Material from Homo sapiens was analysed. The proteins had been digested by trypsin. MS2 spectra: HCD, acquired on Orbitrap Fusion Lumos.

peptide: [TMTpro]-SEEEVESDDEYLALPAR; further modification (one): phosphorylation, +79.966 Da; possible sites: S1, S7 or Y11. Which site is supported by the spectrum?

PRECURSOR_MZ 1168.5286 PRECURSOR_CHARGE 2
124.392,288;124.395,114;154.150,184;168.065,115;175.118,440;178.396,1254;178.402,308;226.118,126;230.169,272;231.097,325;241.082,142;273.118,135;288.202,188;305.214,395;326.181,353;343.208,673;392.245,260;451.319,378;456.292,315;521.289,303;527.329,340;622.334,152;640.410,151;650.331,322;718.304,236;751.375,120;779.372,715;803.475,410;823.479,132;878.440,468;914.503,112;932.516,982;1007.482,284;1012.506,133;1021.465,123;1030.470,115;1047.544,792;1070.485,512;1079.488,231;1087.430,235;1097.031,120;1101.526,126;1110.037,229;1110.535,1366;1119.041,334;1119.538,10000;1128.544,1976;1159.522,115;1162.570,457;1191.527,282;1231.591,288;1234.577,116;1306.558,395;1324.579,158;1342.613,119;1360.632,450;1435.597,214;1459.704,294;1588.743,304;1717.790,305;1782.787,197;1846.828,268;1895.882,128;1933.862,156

The peptide is [TMTpro]-SEEEVES[Phospho]DDEYLALPAR, with the modification on S7. The signal assigned to y8 at 932.516, y9 at 1047.544 and y10 at 1162.570 is compatible with S7 and not with Y11. A modification at S7 accounts for b3 at 650.331, b4 at 779.372 and b5 at 878.440, whereas one at S1 does not.

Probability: 99%
Annotation: 175.118 y1, 305.214 tag ion, 326.181 y3-NH3, 343.208 y3, 392.245 b1, 456.292 y4, 521.289 b2, 527.329 y5, 622.334 a3, 640.410 y6, 650.331 b3, 751.375 a4, 779.372 b4, 803.475 y7, 878.440 b5, 914.503 y8-H2O, 932.516 y8, 1007.482 b6, 1047.544 y9, 1119.538 prec-H3PO4++, 1159.522 prec-H2O++, 1162.570 y10, 1191.527 b8-H3PO4, 1231.591 y11-H3PO4, 1306.558 b9-H3PO4, 1360.632 y12-H3PO4, 1435.597 b10-H3PO4, 1459.704 y13-H3PO4, 1588.743 y14-H3PO4, 1717.790 y15-H3PO4, 1782.787 b13-H3PO4, 1846.828 y16-H3PO4, 1895.882 b14-H3PO4